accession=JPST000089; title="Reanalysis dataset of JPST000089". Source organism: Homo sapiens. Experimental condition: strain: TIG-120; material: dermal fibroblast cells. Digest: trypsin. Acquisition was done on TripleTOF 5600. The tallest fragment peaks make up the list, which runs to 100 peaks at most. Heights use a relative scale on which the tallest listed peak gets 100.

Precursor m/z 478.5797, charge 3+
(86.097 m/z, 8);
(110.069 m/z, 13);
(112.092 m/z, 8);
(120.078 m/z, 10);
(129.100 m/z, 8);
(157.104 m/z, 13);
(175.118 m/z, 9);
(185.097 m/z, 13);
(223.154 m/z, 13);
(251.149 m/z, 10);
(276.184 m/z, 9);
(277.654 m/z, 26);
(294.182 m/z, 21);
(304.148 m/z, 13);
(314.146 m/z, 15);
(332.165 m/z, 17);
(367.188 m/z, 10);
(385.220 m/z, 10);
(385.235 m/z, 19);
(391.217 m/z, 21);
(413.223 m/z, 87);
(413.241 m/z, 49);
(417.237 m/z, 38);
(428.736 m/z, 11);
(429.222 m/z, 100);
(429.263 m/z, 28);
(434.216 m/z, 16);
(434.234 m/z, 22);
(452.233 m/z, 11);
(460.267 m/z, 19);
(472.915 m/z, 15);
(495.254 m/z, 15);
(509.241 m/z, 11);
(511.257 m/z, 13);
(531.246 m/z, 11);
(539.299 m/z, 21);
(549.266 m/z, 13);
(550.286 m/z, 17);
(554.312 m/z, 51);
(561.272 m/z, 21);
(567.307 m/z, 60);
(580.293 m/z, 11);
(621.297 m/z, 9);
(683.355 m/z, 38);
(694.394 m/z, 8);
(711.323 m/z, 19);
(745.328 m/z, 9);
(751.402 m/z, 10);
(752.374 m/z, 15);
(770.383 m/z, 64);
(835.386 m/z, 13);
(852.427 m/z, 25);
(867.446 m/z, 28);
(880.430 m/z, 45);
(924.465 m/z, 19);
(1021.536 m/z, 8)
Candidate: RQQPGPSEHIER
Estimated probability: 0.99
Modifications: none
Calculated monoisotopic mass: 1432.7171 Da
Mass error: +0.1 ppm
Bonds covered: 8 of 11
Protein match: Vasodilator-stimulated phosphoprotein (VASP, P50552)
Position in protein: 143-154
Measured neutral mass: 1432.717 Da
Order taken from the database: R1-Q3, I10-E11
Assignments: y1 at 175.12, y3 at 417.24, y4 at 554.31, y4²⁺ at 277.65, y5 at 683.36, y6 at 770.38, y7 at 867.45, y7²⁺ at 434.22, y8 at 924.47, y9²⁺ at 511.26, b3 at 413.22, b5 at 567.31, b8 at 880.43, b9²⁺ at 509.24, y6-H2O at 752.37, b7-H2O²⁺ at 367.19, b11-H2O²⁺ at 621.30, a3 at 385.24, int. HI-CO at 223.15, int. HI at 251.15, L/I immonium at 86.10, H immonium at 110.07